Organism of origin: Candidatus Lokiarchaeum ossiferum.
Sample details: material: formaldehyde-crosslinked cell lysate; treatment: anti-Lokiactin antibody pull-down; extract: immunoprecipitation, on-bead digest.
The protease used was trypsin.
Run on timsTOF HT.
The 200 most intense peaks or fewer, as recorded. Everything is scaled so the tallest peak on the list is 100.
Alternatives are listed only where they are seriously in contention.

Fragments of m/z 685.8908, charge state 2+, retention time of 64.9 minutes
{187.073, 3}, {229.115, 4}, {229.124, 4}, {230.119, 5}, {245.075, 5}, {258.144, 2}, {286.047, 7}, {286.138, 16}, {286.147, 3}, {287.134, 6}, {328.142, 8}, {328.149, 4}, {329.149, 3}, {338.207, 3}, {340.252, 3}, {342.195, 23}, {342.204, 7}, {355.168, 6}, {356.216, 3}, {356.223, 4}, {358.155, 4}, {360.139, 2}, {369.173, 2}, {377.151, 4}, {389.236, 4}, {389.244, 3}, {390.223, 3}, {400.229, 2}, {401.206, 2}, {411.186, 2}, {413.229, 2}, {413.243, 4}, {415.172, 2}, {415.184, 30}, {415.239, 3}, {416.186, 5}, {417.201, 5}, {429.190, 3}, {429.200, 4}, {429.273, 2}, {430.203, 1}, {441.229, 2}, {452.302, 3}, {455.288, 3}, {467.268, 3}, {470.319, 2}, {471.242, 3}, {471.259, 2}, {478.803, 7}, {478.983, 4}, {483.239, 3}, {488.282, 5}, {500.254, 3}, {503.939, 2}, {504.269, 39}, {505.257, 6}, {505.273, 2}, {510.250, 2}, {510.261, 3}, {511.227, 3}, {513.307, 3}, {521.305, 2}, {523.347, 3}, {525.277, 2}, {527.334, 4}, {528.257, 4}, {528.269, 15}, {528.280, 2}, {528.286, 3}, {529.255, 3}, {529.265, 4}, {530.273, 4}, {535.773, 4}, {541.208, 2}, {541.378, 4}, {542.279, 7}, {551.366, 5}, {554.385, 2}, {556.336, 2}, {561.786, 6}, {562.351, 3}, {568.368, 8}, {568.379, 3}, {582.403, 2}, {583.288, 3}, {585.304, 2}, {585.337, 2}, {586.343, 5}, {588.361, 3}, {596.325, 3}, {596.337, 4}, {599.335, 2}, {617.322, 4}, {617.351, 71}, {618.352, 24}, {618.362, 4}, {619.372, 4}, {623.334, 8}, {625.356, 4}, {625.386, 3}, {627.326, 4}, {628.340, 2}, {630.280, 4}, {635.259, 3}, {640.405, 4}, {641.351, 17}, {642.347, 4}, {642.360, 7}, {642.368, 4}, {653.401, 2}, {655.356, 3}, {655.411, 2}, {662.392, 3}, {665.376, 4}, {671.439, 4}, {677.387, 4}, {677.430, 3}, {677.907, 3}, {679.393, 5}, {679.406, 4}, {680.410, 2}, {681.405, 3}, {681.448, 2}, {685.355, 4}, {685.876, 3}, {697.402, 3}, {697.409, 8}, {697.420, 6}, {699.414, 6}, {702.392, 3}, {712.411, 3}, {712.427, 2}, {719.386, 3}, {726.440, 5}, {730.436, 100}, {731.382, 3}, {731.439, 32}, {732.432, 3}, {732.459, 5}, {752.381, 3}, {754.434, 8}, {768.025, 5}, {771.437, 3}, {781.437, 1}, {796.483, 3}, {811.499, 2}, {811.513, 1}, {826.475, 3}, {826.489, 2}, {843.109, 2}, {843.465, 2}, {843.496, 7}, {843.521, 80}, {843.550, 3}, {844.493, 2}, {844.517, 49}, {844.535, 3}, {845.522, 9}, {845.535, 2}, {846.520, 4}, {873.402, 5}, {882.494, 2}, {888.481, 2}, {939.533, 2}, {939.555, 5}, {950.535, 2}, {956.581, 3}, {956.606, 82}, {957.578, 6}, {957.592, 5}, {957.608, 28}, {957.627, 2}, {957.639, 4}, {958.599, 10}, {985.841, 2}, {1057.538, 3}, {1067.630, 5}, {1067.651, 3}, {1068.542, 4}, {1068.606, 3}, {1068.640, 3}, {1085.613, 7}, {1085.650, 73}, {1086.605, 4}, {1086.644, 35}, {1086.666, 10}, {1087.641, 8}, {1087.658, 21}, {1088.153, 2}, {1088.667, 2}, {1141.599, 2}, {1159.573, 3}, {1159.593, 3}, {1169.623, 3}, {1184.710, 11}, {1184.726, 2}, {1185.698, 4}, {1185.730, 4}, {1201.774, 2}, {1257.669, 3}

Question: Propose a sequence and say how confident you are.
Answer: DAVELLIIDLEK, probability 99%

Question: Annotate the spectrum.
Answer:
187.073 → b2
258.144 → a3
286.138 → b3
338.207 → internal-ELL-H2O
342.204 → internal-VEL
356.216 → internal-ELL
389.236 → y3
413.243 → internal-AVEL
415.184 → b4
416.186 → b4+i
455.288 → internal-VELL
478.803 → y8^2
504.269 → y4
505.273 → y4+i
510.261 → b5-H2O
528.269 → b5
599.335 → y5-H2O
617.351 → y5
618.352 → y5+i
623.334 → b6-H2O
641.351 → b6
677.387 → prec-NH3^2
712.411 → y6-H2O
726.440 → a7
730.436 → y6
731.439 → y6+i
754.434 → b7
826.489 → y7-NH3
843.521 → y7
844.517 → y7+i
845.522 → y7+2i
846.520 → y7+3i
956.606 → y8
957.608 → y8+i
1067.630 → y9-H2O
1068.606 → y9-NH3
1085.650 → y9
1086.644 → y9+i
1087.641 → y9+2i
1184.710 → y10

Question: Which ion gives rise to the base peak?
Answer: For m/z 730.436, the assignment is y6: the last 6 residues (IIDLEK), charge 1+.

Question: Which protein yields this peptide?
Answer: Archaeal histone A (NEF87_000915, A0ABY6HML1), residues 28 to 39.

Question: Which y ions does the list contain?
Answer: y3, y4, y5, y6, y7, y8, y9 and y10.

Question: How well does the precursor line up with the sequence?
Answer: The calculated m/z comes out at 685.8925, for an error of -2.5 ppm.